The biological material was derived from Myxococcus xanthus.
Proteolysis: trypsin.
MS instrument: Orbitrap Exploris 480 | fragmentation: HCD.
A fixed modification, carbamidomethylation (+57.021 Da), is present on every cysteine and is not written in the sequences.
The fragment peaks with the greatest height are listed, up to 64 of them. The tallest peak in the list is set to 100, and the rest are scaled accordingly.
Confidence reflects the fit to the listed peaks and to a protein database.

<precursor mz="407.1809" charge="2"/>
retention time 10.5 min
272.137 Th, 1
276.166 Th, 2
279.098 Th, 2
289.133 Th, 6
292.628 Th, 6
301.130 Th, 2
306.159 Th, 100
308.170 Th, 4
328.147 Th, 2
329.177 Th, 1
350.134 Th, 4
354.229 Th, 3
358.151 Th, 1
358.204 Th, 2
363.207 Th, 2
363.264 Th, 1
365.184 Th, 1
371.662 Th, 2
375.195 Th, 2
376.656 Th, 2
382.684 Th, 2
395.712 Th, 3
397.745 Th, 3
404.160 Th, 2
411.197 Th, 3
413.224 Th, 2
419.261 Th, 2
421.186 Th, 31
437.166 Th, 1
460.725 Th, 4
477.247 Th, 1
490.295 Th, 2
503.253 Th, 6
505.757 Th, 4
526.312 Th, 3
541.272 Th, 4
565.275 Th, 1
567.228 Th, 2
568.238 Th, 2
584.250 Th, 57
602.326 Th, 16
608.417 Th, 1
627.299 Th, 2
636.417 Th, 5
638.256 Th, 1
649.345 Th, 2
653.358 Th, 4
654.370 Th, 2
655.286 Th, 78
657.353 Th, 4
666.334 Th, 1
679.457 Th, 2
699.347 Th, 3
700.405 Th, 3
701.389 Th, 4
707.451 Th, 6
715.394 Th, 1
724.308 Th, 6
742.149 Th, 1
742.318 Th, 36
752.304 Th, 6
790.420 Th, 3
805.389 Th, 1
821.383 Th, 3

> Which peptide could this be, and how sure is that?
1) ASAYDMR (confidence 99%)

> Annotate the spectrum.
internal YD 279.098, y2-NH3 289.133, y4^2+ 292.628, y2 306.159, y5^2+ 328.147, internal AYD 350.134, y6^2+ 371.662, y3-NH3 404.160, y3 421.186, internal SAYD 437.166, y4-NH3 567.228, y4 584.250, y5-NH3 638.256, y5 655.286, y6-H2O 724.308, y6 742.318

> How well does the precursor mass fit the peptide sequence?
The calculated m/z is 407.1816, so the error is -1.8 ppm.

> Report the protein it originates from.
Pyruvate dehydrogenase E1 component subunit alpha (pdhA, A0AAE6FZ56), residues 213 to 219.

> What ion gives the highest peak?
The signal at m/z 306.159 corresponds to y2, namely the last 2 residues (MR), charge 1+.